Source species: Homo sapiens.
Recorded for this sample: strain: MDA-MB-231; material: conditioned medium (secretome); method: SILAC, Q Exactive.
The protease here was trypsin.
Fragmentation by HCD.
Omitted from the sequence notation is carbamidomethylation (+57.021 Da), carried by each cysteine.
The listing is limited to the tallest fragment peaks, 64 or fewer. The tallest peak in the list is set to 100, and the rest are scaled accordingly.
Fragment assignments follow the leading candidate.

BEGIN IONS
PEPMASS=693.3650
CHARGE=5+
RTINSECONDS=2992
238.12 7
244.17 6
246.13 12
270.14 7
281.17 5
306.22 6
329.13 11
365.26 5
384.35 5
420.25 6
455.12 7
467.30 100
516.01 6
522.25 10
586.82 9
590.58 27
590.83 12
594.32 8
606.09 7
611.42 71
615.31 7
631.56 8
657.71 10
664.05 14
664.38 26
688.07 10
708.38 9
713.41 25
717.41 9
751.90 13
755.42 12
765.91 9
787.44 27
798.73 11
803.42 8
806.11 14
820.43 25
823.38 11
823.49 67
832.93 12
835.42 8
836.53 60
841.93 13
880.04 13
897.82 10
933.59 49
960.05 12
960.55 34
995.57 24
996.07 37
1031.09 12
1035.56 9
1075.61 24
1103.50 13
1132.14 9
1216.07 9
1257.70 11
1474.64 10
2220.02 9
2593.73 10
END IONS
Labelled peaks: 467.30 (y(8) 2+), 611.42 (y(5)), 823.49 (y(14) 2+), 836.53 (y(7)), 933.59 (y(8)), 996.07 (y(17) 2+ 13C), 960.55 (y(16) 2+ 13C), 664.38 (y(17) 3+ 13C), 713.41 (internal PSRFPK), 995.57 (y(17) 2+), 806.11 (y(22) 3+), 664.05 (y(17) 3+), 1103.50 (b(11)), 880.04 (y(15) 2+), 1031.09 (y(18) 2+), 960.05 (y(16) 2+), 329.13 (b(3)-H2O), 897.82 (y(25) 3+), 306.22 (y(5) 2+)
Call: VSCISSHGAFGPNSAACLPSRFPKPPQPIILR picked at isotope +1, 0.90
Calculated mass: 3460.7860 Da
Cleavages seen: 11 of 31
Protein match: Laminin subunit alpha-5 (LAMA5, O15230)
Order not shown by the fragments: V1-H7, G8-F10, P12-S14, P19-K24, P26-Q27, P28-R32